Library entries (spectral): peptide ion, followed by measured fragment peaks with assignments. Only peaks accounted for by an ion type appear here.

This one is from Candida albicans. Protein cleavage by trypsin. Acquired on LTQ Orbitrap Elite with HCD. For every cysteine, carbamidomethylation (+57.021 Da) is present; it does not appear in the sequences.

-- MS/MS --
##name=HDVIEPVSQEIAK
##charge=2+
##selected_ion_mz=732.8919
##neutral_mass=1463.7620
#Product m/z	I	assignment
110.072	997	Imm-H
129.103	200	y1-H2O
130.087	79	y1-NH3
147.114	151	y1
169.135	59	internal PV-CO
197.129	55	internal PV
198.089	84	internal SQ-H2O
215.141	76	internal IE-CO
216.099	156	internal SQ
218.151	181	y2
235.084	73	b2-H2O
243.135	89	internal IE
253.095	1000	b2
258.110	64	internal QE
324.168	50	a3
331.236	74	y3
334.152	281	b3-H2O
345.143	93	internal SQE
352.164	471	b3
412.221	61	internal PVSQ
437.253	55	a4
460.277	51	y4
465.249	196	b4
541.265	124	internal PVSQE
594.292	309	b5
654.354	50	internal PVSQEI
675.371	101	y6
790.411	111	b7
871.492	342	y8
1000.536	135	y9
1113.623	142	y10
1134.549	107	b10
1212.690	128	y11
1327.723	94	y12
Conf.: confident, 99%

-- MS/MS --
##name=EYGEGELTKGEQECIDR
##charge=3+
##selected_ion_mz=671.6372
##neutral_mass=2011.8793
#Product m/z	I	assignment
101.072	268	Imm-Q
102.056	533	a1
136.076	945	Imm-Y
175.120	674	y1
244.094	319	internal GEG
265.120	1000	a2
275.104	492	b2-H2O
290.147	153	y2
293.114	120	b2
300.157	199	internal GEL
403.234	148	y3
563.264	259	y4
567.767	315	y9^2
618.291	336	y10^2
674.832	216	y11^2
692.305	188	y5
767.865	532	y13^2
820.366	191	y6
860.898	513	y15^2
949.405	130	y7
1006.432	841	y8
1134.527	252	y9
1235.578	186	y10
Conf.: confident, 99%